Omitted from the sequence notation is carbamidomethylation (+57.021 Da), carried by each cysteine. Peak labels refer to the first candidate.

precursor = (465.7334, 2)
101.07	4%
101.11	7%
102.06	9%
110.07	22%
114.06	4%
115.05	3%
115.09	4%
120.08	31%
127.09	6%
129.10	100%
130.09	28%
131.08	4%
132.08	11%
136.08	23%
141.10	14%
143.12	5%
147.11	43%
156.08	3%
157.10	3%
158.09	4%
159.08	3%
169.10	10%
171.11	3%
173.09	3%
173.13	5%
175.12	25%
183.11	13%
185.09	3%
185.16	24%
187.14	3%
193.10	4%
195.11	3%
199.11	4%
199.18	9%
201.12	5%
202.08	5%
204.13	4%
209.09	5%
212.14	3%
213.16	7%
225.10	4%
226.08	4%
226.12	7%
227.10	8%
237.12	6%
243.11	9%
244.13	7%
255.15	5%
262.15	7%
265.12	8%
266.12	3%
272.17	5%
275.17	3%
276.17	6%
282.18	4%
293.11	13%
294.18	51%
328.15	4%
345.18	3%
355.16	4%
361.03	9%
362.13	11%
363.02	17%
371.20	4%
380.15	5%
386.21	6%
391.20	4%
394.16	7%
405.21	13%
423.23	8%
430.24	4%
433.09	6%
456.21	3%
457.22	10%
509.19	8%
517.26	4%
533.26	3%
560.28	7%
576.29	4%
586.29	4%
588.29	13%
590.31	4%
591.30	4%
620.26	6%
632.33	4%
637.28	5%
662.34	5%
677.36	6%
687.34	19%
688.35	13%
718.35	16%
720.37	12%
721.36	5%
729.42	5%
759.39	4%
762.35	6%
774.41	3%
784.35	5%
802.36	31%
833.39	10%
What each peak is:
147.11,y1
294.18,y2
423.23,y3
586.29,y4
687.34,y5
802.36,y6
244.13,b2
345.18,b3
637.28,b5
784.35,b6
129.10,y1-H2O
130.09,y1-NH3
276.17,y2-H2O
405.21,y3-H2O
226.12,b2-H2O
227.10,b2-NH3
328.15,b3-NH3
620.26,b5-NH3
101.11,a1
457.22,precursor-NH3 2+
362.13,int(DTY-H2O)
380.15,int(DTY)
394.16,int(TYE)
509.19,int(DTYE)
102.06,Imm-E
120.08,Imm-F
136.08,Imm-Y
First choice: KDTYEFK
Reliability: firm
Theoretical neutral mass: 929.4494 Da
Error: +3.0 ppm
Intensity explained: 48%
Backbone bonds with an ion: 6 of 6
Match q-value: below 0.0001
Protein match: Cilia- and flagella-associated protein 263 (CHLRE_17g717150v5, A0A2K3CQ22)
Organism: Chlamydomonas reinhardtii
Observed mass: 929.452 Da
Order not shown by the fragments: none

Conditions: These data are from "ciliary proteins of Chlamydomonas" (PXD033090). Species: Chlamydomonas reinhardtii. The sample: strain: 21gr (CC-1690, mt+); genotype: wild type; material: cilia. The proteins underwent trypsin digestion. Instrument: Q Exactive HF, HCD.